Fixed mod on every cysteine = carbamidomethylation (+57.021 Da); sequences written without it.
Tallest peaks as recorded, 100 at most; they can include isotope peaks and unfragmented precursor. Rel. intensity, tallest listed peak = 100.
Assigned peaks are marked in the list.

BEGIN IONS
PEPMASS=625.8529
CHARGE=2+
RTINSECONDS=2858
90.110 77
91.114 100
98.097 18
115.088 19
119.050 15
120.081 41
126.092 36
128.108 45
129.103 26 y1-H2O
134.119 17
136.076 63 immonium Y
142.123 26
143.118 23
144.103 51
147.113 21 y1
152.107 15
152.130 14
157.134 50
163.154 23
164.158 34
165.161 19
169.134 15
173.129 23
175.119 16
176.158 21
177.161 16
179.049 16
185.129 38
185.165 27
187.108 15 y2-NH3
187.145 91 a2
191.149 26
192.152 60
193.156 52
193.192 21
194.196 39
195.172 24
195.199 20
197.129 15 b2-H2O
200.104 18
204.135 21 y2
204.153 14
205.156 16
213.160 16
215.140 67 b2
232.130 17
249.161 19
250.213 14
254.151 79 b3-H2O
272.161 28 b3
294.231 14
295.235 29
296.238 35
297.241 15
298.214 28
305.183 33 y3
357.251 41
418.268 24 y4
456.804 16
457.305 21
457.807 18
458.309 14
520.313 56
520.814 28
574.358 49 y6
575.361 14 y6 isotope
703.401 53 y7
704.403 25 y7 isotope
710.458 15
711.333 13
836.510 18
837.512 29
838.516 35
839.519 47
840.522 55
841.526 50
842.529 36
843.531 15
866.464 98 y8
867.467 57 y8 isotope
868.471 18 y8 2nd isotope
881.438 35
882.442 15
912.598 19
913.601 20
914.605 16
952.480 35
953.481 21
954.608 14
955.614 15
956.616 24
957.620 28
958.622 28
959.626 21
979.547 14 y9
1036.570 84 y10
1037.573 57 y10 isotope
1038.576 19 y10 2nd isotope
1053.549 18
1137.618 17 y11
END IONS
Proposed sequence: LTGLYEGVLTGK - 99%
Mods: none
Calculated monoisotopic mass: 1249.6918 Da
Intensity explained: 32%
Cleavages seen: 10 of 11
Precursor neutral mass: 1249.691 Da
Order not shown by the fragments: G7-V8

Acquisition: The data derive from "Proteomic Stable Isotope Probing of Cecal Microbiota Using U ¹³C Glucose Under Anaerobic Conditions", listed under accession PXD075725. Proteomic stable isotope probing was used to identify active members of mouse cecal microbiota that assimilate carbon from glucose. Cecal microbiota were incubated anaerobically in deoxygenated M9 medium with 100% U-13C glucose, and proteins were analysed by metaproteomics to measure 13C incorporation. Recorded for this sample: organism: mouse cecal microbiota; treatment: 100% U-13C glucose labelling; medium: deoxygenated M9 medium with 0.3 g/L sodium thioglycolate; setting: anaerobic incubation. enzyme=trypsin. Acquisition: HCD on Orbitrap Fusion Lumos.